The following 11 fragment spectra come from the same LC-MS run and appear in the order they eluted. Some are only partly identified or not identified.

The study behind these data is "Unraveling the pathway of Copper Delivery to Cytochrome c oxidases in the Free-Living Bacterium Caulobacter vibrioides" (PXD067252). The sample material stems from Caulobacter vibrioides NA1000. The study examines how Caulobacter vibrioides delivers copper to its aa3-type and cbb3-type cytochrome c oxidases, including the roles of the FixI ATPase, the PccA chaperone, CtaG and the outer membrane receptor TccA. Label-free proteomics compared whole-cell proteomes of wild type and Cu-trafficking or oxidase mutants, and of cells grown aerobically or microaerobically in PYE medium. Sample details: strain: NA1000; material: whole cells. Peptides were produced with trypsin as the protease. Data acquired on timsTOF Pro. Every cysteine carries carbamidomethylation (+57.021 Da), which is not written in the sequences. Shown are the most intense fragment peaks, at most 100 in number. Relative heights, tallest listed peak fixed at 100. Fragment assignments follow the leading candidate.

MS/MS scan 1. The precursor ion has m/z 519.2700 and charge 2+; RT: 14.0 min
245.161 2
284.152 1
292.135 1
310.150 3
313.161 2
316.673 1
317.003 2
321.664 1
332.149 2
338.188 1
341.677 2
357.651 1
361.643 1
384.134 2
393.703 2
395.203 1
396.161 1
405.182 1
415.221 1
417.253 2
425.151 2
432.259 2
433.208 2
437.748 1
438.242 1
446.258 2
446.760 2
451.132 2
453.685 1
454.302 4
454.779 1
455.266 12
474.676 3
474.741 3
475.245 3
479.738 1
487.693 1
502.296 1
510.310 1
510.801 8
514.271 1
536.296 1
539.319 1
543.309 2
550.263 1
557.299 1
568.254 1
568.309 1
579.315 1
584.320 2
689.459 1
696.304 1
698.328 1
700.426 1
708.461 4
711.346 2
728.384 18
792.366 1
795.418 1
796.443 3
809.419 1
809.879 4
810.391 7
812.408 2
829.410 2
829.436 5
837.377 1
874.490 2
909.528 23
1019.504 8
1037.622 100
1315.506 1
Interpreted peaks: y2 = 338.19 | y3 = 475.25 | y6 = 728.38 | y7 = 829.44 | y7 2+ = 415.22 | b3 = 310.15 | y6-NH3 = 711.35 | y7-NH3 = 812.41 | y8-H2O 2+ = 474.74 | b3-H2O = 292.14 | b7-H2O 2+ = 341.68
Candidate sequences:
1. AHTPGVHYR 0.90

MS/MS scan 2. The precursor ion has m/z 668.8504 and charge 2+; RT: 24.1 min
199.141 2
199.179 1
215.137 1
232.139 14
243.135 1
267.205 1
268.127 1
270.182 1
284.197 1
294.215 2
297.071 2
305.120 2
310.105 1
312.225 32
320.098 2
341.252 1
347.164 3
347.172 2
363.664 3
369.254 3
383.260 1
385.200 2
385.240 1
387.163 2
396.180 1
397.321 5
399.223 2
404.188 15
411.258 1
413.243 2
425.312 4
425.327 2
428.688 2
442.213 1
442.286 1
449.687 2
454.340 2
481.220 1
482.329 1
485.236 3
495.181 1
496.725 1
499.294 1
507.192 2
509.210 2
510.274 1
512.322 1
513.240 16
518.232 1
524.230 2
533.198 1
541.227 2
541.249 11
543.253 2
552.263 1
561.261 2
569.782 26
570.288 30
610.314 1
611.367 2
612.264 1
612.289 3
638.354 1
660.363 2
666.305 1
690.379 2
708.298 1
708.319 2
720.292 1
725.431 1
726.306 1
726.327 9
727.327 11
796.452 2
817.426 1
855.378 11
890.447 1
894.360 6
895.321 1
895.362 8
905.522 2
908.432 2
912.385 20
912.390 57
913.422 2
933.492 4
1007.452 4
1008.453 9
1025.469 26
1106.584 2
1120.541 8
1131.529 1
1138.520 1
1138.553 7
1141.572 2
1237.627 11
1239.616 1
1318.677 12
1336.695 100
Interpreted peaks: y2 = 232.14 | y3 = 347.16 | y4 = 404.19 | y5 = 541.25 | y6 = 612.29 | y7 = 726.33 | y7 2+ = 363.66 | y8 = 855.38 | y9 = 912.39 | y10 = 1025.47 | y10 2+ = 513.24 | y11 = 1138.55 | y11 2+ = 569.78 | y12 = 1237.63 | b2 = 199.14 | b3 = 312.23 | b4 = 425.31 | b5 = 482.33 | b6 = 611.37 | b7 = 725.43 | b8 = 796.45 | y4-NH3 = 387.16 | y5-NH3 = 524.23 | y7-H2O = 708.32 | y9-NH3 = 895.36 | y10-H2O = 1007.45 | y10-NH3 = 1008.45 | y11-H2O = 1120.54 | y11-NH3 2+ = 561.26 | y12-H2O 2+ = 610.31 | b3-H2O = 294.22 | a5 = 454.34 | prec = 1336.70 | internal LLG = 284.20 | y11 2+ isotope = 570.29
Candidate sequences:
1. VVLLGENAHGDGR 0.99

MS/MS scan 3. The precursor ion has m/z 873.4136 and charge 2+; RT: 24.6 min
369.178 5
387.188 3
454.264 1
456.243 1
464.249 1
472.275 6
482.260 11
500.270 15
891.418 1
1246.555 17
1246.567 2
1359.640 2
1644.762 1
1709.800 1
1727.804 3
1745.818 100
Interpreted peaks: y9 = 891.42 | y12 = 1246.56 | y13 = 1359.64 | y16 = 1644.76 | b4 = 387.19 | b5 = 500.27 | b4-H2O = 369.18 | b5-H2O = 482.26 | a5 = 472.28 | prec = 1745.82
Candidate sequences:
1. TPSTIPEESETGVEGGR 0.90

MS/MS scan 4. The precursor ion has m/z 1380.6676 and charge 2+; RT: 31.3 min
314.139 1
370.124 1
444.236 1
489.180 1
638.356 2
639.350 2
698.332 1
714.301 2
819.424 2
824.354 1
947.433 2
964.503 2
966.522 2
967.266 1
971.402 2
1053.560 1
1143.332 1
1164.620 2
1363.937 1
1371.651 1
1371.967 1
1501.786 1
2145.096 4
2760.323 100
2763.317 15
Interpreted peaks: y6 = 638.36 | y9 = 964.50 | y11 = 1164.62 | b4 = 489.18 | b6 = 714.30 | b9 = 971.40 | b3-H2O = 370.12 | b8-H2O = 824.35 | prec-H2O 2+ = 1371.65 | prec = 2760.32
Candidate sequences:
1. EEETQPAGEPVAASEAISPQTPPPEAK 0.60
2. none of these 0.40

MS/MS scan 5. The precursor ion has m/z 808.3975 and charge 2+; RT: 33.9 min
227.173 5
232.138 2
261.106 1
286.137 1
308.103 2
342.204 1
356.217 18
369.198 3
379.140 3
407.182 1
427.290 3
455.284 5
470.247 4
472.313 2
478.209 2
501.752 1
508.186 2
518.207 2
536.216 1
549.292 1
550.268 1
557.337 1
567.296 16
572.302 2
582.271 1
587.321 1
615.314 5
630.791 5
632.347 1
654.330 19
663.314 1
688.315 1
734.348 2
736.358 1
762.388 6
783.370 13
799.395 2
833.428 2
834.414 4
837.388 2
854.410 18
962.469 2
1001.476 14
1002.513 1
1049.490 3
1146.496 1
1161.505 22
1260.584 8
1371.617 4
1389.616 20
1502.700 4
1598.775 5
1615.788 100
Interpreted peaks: y2 = 232.14 | y3 = 369.20 | y4 = 470.25 | y5 = 567.30 | y6 = 654.33 | y7 = 783.37 | y8 = 854.41 | y9 = 1001.48 | y10 = 1161.51 | y11 = 1260.58 | y11 2+ = 630.79 | y12 = 1389.62 | y13 = 1502.70 | b2 = 227.17 | b3 = 356.22 | b4 = 455.28 | b5 = 615.31 | b6 = 762.39 | b7 = 833.43 | b8 = 962.47 | b9 = 1049.49 | y5-H2O = 549.29 | y5-NH3 = 550.27 | y8-NH3 = 837.39 | y12-H2O = 1371.62 | a4 = 427.29 | a5 = 587.32 | prec-H2O 2+ = 799.40 | prec = 1615.79 | internal SPT = 286.14 | internal CF = 308.10 | internal CFA = 379.14 | internal VCFA = 478.21 | internal CFAE = 508.19 | internal EVCF = 536.22
Candidate sequences:
1. LLEVCFAESPTHGR 0.99

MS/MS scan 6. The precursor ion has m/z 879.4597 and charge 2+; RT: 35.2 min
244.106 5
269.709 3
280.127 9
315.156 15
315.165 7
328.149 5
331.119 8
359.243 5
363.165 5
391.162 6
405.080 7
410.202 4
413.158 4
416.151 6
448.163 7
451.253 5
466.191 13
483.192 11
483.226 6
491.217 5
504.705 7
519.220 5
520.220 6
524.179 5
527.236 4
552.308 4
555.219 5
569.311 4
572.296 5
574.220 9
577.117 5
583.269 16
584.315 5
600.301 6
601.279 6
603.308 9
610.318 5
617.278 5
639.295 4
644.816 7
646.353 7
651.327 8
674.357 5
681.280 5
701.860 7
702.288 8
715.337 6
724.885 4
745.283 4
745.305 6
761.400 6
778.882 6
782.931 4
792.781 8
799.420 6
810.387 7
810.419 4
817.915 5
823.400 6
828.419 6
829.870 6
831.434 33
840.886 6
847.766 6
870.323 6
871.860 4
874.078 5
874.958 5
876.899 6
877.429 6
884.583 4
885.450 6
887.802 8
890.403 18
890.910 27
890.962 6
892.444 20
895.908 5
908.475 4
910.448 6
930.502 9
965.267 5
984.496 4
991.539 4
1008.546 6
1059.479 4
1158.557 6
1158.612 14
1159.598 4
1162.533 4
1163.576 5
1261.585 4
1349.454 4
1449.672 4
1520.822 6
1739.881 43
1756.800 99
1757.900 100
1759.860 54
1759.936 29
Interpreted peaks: y3 = 359.24 | y6 = 646.35 | y8 = 831.43 | y9 = 930.50 | y11 = 1158.61 | b3 = 315.17 | b6 = 600.30 | b7 = 715.34 | b8 = 828.42 | b10 = 984.50 | b5-H2O = 483.23 | b6-NH3 = 583.27 | b8-H2O = 810.39 | b9-NH3 = 910.45 | prec = 1757.90
Candidate sequences:
1. QVSEGVDLVGQTGEALR 0.90

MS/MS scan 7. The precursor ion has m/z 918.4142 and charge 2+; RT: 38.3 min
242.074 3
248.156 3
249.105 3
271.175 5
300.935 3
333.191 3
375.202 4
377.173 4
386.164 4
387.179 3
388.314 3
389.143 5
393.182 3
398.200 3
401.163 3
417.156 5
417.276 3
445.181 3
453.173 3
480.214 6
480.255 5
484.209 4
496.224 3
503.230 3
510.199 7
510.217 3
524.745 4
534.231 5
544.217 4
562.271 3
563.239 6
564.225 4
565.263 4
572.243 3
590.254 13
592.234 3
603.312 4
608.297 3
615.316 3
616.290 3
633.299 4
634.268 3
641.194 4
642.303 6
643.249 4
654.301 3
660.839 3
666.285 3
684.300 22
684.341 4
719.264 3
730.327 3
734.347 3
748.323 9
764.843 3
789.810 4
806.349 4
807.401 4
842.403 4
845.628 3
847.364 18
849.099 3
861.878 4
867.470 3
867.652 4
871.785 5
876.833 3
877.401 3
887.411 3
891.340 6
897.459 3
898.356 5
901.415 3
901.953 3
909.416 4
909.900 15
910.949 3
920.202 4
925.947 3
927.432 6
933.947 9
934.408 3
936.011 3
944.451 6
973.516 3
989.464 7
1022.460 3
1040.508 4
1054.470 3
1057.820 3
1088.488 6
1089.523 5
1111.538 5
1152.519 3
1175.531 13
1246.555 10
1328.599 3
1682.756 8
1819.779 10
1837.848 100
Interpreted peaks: y4 = 480.21 | y6 = 684.30 | y7 = 847.36 | y10 = 1088.49 | y11 = 1175.53 | y12 = 1246.56 | b5 = 386.16 | b7 = 590.25 | b9 = 748.32 | b12 = 989.46 | b13 = 1152.52 | y6-H2O = 666.29 | y11-CH4SO = 1111.54 | b7-H2O = 572.24 | b9-H2O = 730.33 | prec-H2O 2+ = 909.42 | prec-NH3 2+ = 909.90
Candidate sequences:
1. VGGGDGFASGLAYGFM[Oxidation]EGK 0.90

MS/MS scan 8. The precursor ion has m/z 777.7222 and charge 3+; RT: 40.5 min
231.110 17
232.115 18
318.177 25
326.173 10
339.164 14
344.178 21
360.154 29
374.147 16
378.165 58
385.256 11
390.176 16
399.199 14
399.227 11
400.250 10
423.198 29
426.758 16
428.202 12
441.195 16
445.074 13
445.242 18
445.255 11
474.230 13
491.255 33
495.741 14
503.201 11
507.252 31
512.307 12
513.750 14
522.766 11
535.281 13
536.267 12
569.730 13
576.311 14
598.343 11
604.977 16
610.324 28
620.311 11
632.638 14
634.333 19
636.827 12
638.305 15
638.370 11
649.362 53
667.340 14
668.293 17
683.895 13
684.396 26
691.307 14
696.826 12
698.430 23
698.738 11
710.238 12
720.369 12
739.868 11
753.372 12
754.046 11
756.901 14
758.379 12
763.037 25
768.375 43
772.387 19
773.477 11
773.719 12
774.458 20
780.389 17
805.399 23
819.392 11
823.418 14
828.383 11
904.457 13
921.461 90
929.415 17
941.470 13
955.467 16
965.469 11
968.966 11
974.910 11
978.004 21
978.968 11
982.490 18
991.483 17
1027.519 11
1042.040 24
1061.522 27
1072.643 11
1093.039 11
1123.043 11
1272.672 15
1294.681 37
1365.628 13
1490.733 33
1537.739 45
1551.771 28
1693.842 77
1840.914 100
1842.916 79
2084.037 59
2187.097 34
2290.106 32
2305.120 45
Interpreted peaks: y7 = 805.40 | y9 2+ = 495.74 | y10 = 1061.52 | y14 = 1537.74 | y16 = 1693.84 | y17 = 1840.91 | y19 2+ = 1042.04 | b3 = 378.17 | b4 = 491.26 | b17 = 1842.92 | b20 2+ = 1093.04 | y8-NH3 2+ = 423.20 | b2-H2O = 231.11 | b3-H2O = 360.15 | b5-H2O = 620.31 | internal QGGM = 374.15
Candidate sequences:
1. FTELFGVEHPIAQGGMQWVGK 0.99

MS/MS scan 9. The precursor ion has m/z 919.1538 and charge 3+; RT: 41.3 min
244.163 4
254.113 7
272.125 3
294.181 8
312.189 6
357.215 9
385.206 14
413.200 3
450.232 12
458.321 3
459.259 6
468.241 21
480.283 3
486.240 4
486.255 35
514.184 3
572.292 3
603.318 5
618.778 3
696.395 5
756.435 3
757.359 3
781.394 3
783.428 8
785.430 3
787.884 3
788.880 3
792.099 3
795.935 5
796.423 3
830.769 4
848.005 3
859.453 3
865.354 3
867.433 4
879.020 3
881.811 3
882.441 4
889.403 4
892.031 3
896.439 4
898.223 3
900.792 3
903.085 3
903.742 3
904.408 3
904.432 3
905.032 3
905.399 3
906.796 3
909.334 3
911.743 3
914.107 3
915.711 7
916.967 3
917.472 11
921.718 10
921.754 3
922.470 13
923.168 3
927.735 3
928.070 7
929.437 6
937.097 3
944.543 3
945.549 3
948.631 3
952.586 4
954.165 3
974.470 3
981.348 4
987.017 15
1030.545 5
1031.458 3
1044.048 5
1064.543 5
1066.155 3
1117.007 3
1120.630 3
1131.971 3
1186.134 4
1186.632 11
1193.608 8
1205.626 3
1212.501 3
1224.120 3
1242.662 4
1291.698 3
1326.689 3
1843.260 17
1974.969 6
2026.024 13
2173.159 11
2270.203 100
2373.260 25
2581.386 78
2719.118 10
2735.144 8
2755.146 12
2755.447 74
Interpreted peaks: y2 = 244.16 | y18 2+ = 987.02 | y19 2+ = 1030.55 | y20 = 2173.16 | y21 = 2270.20 | y22 2+ = 1186.13 | y23 2+ = 1242.66 | y24 = 2581.39 | b3 = 272.13 | b4 = 385.21 | b5 = 486.26 | b7 = 696.40 | b8 = 783.43 | b3-H2O = 254.11 | b5-H2O = 468.24 | b18-H2O 2+ = 922.47 | a4 = 357.22 | prec = 2755.45
Candidate sequences:
1. SSPITPLSPGCVMLPARPEPLPVDPK 0.90

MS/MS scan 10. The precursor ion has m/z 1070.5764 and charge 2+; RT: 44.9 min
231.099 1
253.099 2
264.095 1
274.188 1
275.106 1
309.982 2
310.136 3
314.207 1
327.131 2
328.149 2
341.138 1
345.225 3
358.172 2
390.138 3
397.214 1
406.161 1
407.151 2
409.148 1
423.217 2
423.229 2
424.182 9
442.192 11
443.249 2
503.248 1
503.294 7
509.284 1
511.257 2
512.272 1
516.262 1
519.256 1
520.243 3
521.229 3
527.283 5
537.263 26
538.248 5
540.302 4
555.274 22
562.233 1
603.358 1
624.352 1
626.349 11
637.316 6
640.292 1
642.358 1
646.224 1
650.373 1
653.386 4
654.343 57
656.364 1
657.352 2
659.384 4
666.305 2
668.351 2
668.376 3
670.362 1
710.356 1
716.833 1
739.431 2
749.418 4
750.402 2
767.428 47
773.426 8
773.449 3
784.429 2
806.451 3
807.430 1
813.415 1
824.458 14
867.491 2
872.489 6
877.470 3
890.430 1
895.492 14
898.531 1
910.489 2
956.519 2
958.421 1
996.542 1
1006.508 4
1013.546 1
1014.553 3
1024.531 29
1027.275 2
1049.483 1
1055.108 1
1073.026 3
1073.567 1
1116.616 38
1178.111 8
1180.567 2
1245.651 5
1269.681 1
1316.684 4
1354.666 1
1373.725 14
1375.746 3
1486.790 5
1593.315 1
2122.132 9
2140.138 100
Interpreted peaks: y2 = 274.19 | y3 = 345.23 | y5 = 503.29 | y7 = 659.38 | y8 = 773.43 | y9 = 872.49 | y11 = 1116.62 | y12 = 1245.65 | y13 = 1316.68 | y14 = 1373.73 | y15 = 1486.79 | y20 2+ = 1013.55 | b4 = 442.19 | b5 = 555.27 | b6 = 654.34 | b7 = 767.43 | b8 = 824.46 | b9 = 895.49 | b10 = 1024.53 | y7-NH3 = 642.36 | y16-H2O 2+ = 784.43 | y19-NH3 2+ = 956.52 | b4-H2O = 424.18 | b5-H2O = 537.26 | b5-NH3 = 538.25 | b6-NH3 = 637.32 | b7-H2O = 749.42 | b7-NH3 = 750.40 | b8-H2O = 806.45 | b8-NH3 = 807.43 | b9-H2O = 877.47 | b10-H2O = 1006.51 | a5 = 527.28 | a6 = 626.35 | a7 = 739.43 | a9 = 867.49 | a10 = 996.54 | prec = 2140.14 | internal ET = 231.10 | internal TLV = 314.21 | internal PET = 328.15 | internal ETLV = 443.25 | internal PETLV = 540.30 | internal PETLVI = 653.39
Candidate sequences:
1. NPETLVIGAEPFVNGVASAVR 0.99

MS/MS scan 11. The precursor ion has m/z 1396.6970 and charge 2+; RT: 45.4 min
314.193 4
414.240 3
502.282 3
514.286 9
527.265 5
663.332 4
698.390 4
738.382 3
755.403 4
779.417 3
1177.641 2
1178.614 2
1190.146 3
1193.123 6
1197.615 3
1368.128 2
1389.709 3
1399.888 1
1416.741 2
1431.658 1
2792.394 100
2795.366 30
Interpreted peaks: y4 = 414.24 | y11 = 1177.64 | b8 = 698.39 | b9 = 755.40 | b14 = 1431.66 | b9-NH3 = 738.38 | prec = 2792.39
Candidate sequences:
1. VTQAAAGVGPWDYDLATGELYLSPAAR 0.60
2. none of these 0.40